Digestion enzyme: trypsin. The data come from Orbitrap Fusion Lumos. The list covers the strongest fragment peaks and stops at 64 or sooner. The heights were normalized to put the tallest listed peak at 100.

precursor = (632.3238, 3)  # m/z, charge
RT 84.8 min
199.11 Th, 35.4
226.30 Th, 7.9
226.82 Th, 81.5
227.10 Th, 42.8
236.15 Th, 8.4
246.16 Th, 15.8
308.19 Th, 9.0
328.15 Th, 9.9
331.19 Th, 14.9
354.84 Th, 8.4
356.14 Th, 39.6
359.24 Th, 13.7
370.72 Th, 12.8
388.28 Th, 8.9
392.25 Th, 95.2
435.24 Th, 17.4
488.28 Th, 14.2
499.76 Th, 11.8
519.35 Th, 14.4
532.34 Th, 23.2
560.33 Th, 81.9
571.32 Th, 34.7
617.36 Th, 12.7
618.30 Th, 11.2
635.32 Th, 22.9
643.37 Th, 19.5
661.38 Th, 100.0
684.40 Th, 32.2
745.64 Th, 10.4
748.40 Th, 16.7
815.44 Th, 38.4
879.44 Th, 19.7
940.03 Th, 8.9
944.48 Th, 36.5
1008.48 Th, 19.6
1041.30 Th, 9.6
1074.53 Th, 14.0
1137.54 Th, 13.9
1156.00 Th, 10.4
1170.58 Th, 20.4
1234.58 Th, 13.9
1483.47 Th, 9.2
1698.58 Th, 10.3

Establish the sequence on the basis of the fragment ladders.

Precursor neutral mass is 1893.950 Da (m/z 632.3238, charge state 3+).

y ions read from the C-terminal end; the starting point is water plus a proton (19.018):
y2 246.16: +227.14 = maybe A + R, or L/I + N, or Q + V; order not shown
y3 359.24: +113.08 = L/I
y4 488.28: +129.04 = E
y5 635.32: +147.04 = M(+15.99)
y6 748.40: +113.08 = L/I
y7 879.44: +131.04 = M
y8 1008.48: +129.04 = E
y9 1137.54: +129.06 = E
y10 1234.58: +97.04 = P
Subtract the last y ion from the whole peptide (MH+): 660.38 = an unread stretch

b series, read from the N-terminus, starting from a proton (1.007):
b1 392.25: +391.24 = S with the terminal +304.21
b3 560.33: +168.08 = maybe A + P; order not shown
b4 661.38: +101.05 = T

That gives (tmtpro)-S<gap 168.08>TPEEMLM(ox)EL<gap 227.14>; these steps do not settle the rest. Leu and Ile weigh the same, so both are written L.

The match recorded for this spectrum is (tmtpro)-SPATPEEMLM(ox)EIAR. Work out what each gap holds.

168.08: PA, 168.090 by calculation
227.14: AR, 227.138 by calculation
Total: 1893.950 Da calculated, 1893.950 Da from the precursor.

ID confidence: secure
Ions assigned:
mz,ion
246.16,y2
359.24,y3
488.28,y4
635.32,y5
748.40,y6
879.44,y7
1008.48,y8
1137.54,y9
1234.58,y10
392.25,b1
560.33,b3
661.38,b4
571.32,y5-CH4SO
618.30,y5-NH3
684.40,y6-CH4SO
815.44,y7-CH4SO
944.48,y8-CH4SO
1170.58,y10-CH4SO
643.37,b4-H2O
532.34,a3
199.11,int. TP
227.10,int. PE
328.15,int. TPE
356.14,int. PEE